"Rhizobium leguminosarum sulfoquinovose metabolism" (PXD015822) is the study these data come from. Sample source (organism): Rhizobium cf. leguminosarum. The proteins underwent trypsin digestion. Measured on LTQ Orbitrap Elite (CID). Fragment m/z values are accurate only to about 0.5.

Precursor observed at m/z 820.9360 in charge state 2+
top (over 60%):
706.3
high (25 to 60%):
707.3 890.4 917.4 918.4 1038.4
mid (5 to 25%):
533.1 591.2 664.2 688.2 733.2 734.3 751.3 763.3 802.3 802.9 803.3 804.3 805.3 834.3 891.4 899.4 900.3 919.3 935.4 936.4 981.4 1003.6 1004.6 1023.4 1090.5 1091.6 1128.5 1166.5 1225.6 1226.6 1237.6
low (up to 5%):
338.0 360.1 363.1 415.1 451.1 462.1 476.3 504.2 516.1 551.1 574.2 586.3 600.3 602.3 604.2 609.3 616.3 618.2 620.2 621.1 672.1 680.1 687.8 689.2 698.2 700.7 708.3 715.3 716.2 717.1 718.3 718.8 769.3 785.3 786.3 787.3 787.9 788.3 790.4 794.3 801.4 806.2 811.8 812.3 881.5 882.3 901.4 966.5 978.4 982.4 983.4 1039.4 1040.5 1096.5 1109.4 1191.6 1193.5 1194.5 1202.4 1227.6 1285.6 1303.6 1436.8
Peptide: FTSNTSLALPSAIYR (0.99)
Modified residues: none
Formula: C74H117N19O23
Monoisotopic mass: 1639.8570 Da
Precursor mass error: +0.3 ppm
Explained intensity: 51%
Bonds covered: 8 of 14
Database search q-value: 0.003
Peak assignments: 451.1: y3 | 609.3: y5 | 706.3: y6 | 890.4: y8 | 1003.6: y9 | 1090.5: y10 | 1191.6: y11 | 551.1: b5 | 751.3: b7 | 935.4: b9 | 1303.6: b13 | 591.2: y5-H2O | 801.4: y7-H2O | 802.3: y7-NH3 | 533.1: b5-H2O | 620.2: b6-H2O | 733.2: b7-H2O | 804.3: b8-H2O | 805.3: b8-NH3 | 917.4: b9-H2O | 1285.6: b13-H2O | 707.3: y6 isotope | 806.2: b8-NH3 isotope | 891.4: y8 isotope | 936.4: b9 isotope | 1004.6: y9 isotope | 1091.6: y10 isotope